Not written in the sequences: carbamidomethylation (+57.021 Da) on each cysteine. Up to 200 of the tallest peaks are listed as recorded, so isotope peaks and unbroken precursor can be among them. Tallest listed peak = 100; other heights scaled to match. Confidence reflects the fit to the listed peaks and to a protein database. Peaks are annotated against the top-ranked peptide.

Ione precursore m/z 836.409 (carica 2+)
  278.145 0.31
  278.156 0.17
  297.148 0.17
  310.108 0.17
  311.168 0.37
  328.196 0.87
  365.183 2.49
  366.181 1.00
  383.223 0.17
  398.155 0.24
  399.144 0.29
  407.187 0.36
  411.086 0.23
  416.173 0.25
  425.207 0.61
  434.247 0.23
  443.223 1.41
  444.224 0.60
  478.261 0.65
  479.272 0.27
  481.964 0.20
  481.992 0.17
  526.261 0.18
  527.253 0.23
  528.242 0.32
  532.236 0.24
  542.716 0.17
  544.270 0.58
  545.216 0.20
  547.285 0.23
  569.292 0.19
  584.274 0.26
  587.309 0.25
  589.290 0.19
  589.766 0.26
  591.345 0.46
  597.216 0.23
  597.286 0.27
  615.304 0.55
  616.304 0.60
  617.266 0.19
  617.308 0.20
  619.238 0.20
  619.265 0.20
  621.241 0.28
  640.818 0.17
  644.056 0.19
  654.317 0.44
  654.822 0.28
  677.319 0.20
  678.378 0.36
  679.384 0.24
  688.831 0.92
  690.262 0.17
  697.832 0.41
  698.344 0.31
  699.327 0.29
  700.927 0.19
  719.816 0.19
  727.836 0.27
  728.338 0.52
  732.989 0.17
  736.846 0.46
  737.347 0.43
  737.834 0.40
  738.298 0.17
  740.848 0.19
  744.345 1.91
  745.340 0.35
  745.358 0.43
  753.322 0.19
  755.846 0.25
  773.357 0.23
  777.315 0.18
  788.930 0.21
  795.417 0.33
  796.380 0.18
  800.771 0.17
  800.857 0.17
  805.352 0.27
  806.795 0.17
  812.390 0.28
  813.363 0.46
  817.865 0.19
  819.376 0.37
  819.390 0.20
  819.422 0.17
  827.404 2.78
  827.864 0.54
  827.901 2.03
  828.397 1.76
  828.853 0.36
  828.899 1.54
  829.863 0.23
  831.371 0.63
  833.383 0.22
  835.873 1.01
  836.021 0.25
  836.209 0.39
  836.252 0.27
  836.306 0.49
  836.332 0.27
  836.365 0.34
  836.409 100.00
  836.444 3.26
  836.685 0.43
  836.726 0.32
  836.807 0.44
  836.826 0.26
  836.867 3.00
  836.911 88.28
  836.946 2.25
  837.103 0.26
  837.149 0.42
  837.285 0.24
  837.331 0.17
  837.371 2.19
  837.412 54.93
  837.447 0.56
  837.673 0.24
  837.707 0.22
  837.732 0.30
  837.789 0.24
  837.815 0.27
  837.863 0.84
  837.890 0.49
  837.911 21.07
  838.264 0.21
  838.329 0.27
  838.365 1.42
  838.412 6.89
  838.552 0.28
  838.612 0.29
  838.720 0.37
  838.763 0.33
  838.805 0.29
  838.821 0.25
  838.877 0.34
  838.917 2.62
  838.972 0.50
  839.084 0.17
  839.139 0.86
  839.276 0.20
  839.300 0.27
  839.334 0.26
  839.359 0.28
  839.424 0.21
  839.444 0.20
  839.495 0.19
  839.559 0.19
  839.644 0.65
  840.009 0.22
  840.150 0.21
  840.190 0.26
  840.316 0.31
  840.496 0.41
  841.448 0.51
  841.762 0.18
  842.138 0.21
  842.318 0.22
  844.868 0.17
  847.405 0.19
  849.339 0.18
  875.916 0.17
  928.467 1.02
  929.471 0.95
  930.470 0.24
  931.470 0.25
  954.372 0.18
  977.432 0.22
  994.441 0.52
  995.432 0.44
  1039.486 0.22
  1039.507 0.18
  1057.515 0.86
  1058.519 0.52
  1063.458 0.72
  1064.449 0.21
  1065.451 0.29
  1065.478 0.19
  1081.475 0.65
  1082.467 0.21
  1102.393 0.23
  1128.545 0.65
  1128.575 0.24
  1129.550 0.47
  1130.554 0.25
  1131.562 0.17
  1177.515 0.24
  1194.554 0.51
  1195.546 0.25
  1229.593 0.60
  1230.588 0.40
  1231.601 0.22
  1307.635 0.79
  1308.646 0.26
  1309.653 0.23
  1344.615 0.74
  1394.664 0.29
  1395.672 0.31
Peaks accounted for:
- p++, 836.409
- p-H2O++, 827.404
- y3+, 365.183
- p-H2O++ M+1, 827.901
- b7+, 744.345
- p-H2O++ M+2, 828.397
- p-H2O++ M+3, 828.899
- b4+, 443.223
- y8+, 928.467
- y8+ M+1, 929.471
- b13-H2O++, 688.831
- b3+, 328.196
- y9+, 1057.515
- b12+, 1307.635
- y12+, 1344.615
- b10-H2O+, 1063.458
- y4+, 478.261
- b10+, 1081.475
- b8+, 831.371
- b4-H2O+, 425.207
- y11+, 1229.593
- b4+ M+1, 444.224
- b5+, 544.270
- b6+, 615.304
- b9+, 994.441
- y13-NH3++, 728.338
- y9+ M+1, 1058.519
- b11+, 1194.554
- y7+, 841.448
- y13++, 736.846
- y5+, 591.345
- b8-H2O+, 813.363
- b12++, 654.317
- y13++ M+1, 737.347
- b13++, 697.832
- y11+ M+1, 1230.588
- b3-NH3+, 311.168
- b8-H2O++, 407.187
- y6+, 678.378
- b13+ M+1, 1395.672
- b13+, 1394.664
- b12++ M+1, 654.822
- b6-H2O+, 597.286
- y13-H2O++, 727.836
- b12+ M+1, 1308.646
- internal AQDT, 416.173
- a6+, 587.309
- y8+ M+3, 931.470
- y6+ M+1, 679.384
- b10-H2O++, 532.236
- b11-NH3+, 1177.515
- y8+ M+2, 930.470
- y10+, 1128.575
- b12+ M+2, 1309.653
- b5-NH3+, 527.253
- b9-NH3+, 977.432
- y11+ M+2, 1231.601
- y9-H2O+, 1039.507
- b5-H2O+, 526.261
- y2+, 278.156
Matches:
#1 KAQDTAESYSLISMK - 99%
PTMs: none
Bond coverage: 12 of 14

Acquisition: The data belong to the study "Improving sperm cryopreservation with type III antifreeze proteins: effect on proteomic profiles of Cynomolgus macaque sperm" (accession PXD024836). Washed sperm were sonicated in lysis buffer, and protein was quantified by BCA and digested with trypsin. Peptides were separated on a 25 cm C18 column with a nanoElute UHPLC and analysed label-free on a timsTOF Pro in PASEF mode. Conditions of this sample: organism: Macaca fascicularis; material: sperm. Protease used: trypsin. Instrument used: timsTOF Pro.